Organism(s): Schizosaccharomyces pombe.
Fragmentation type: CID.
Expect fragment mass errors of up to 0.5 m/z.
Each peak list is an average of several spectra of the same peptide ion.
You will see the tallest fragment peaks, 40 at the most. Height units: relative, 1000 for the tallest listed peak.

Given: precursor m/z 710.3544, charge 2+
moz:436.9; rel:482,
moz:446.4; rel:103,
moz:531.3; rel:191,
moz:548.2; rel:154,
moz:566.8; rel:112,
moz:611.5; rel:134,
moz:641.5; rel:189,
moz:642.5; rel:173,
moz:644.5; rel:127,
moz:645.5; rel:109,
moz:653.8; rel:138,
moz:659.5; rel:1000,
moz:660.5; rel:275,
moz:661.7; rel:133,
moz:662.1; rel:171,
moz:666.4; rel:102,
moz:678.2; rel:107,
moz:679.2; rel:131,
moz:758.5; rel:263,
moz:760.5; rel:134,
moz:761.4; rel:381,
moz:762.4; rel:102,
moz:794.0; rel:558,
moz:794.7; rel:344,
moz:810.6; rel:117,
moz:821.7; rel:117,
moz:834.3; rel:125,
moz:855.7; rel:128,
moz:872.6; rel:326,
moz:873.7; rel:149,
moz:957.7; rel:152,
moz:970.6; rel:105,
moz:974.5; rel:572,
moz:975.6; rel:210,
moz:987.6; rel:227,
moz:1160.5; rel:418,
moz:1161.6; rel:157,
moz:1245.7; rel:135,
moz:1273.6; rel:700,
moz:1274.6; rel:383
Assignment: Q[-17.0265]SSFDNVGRWLK
Confidence: 0.99
Theoretical neutral mass: 1418.6943 Da | Share of listed intensity explained: 68% | Bond coverage: 8 of 11
Fragment assignments:
- 436.9: y7^2
- 446.4: y3
- 531.3: b5-NH3
- 548.2: b5
- 611.5: y10^2
- 641.5: y5-H2O
- 659.5: y5
- 660.5: y5+i
- 758.5: y6
- 761.4: b7
- 762.4: b7+i
- 872.6: y7
- 873.7: y7+i
- 970.6: y8-NH3
- 974.5: b9
- 975.6: b9+i
- 987.6: y8
- 1160.5: b10
- 1161.6: b10+i
- 1273.6: b11
- 1274.6: b11+i